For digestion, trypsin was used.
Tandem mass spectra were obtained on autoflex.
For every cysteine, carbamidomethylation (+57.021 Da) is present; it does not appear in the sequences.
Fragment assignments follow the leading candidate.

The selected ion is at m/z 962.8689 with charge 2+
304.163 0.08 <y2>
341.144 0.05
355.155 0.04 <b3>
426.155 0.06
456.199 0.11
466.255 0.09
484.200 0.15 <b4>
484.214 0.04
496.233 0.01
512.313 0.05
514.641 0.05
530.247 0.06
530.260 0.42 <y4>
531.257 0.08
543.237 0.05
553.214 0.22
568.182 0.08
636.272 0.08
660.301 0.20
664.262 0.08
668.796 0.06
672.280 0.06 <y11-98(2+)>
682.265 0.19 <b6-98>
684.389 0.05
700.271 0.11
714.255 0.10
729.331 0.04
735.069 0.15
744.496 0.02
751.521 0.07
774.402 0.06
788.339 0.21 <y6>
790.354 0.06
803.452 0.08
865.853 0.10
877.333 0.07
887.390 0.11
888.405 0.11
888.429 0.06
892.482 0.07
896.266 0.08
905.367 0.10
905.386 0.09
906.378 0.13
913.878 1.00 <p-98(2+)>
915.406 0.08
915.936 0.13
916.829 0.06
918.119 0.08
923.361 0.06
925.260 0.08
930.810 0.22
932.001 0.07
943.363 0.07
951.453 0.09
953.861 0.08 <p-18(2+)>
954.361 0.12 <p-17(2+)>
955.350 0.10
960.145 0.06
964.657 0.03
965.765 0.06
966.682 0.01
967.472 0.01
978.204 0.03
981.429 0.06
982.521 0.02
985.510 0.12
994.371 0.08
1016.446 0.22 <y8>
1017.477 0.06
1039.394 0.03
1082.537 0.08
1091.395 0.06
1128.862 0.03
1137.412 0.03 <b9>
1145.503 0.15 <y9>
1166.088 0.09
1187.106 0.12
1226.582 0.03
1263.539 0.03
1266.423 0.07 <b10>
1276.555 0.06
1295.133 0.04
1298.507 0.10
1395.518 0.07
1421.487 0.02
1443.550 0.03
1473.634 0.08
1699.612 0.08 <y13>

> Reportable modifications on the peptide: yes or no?
Yes, specifically phosphorylation on S5.

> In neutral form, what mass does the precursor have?
The m/z less the proton mass (1.00728), all multiplied by 2, is 1923.723 Da.

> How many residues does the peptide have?
It contains 15 residues.

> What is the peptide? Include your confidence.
{"PQEES(ph)EEEVEEPEER": "99%"}

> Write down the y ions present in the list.
y2, y4, y6, y8, y9 and y13.

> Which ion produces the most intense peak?
mz=913.878; ion=p-98(2+); description=the whole peptide after loss of phosphoric acid

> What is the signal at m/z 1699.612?
The annotation at m/z 1699.612 is y13, which stands for the last 13 residues (EESEEEVEEPEER), charge 1+.